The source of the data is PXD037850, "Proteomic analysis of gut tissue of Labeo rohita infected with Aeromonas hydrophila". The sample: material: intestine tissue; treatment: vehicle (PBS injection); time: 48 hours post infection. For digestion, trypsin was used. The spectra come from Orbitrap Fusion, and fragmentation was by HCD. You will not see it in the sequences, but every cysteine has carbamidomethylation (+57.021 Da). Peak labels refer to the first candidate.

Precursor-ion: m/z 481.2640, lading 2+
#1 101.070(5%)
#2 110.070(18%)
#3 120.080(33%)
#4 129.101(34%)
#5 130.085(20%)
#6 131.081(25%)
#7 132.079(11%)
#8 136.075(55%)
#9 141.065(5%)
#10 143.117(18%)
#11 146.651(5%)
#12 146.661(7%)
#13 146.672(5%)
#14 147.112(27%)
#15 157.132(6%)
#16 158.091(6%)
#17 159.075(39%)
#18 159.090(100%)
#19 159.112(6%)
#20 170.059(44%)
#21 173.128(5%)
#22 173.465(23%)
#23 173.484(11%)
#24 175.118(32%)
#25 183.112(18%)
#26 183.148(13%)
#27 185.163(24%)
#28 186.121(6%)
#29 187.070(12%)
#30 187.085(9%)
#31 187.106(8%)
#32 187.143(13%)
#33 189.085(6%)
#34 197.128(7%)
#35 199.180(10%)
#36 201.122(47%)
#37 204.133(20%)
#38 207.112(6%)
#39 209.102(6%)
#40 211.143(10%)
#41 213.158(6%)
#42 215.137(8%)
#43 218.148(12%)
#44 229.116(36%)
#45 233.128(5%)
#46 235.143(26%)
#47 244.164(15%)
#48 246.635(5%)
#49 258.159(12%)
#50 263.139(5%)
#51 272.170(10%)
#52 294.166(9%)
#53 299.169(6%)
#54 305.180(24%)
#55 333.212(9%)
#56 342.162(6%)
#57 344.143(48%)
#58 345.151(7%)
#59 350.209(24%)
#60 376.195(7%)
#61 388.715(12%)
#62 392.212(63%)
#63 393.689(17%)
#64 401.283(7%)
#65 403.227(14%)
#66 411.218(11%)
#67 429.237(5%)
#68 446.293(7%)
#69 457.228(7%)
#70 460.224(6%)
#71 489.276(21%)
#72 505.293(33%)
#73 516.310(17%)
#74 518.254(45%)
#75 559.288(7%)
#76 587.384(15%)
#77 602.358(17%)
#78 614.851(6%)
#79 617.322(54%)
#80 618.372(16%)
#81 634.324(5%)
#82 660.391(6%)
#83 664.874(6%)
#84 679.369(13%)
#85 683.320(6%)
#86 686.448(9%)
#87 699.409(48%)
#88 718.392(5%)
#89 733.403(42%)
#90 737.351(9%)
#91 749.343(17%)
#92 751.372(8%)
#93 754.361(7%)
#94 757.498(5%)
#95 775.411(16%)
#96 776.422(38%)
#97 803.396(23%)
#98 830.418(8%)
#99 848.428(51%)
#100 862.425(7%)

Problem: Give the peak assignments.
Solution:
* 147.112 = y1 +K
* 204.133 = y2 +G
* 305.180 = y3 +T
* 392.212 = y4 +S
* 505.293 = y5 +I
* 618.372 = y6 +L
* 733.403 = y7 +D
* 848.428 = y8 +D
* 229.116 = b2 +LD
* 344.143 = b3 +D
* 457.228 = b4 +L
* 129.101 = y1-H2O
* 130.085 = y1-NH3
* 186.121 = y2-H2O
* 187.106 = y2-NH3
* 830.418 = y8-H2O
* 201.122 = a2

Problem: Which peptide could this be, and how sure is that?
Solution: LDDLISTGK
Reliability: near certain, 99%

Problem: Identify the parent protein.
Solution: ATP-dependent RNA helicase (H4Q32_014899, A0ABQ8LN48), residues 390 to 398; number of other genes with the same peptide: 1.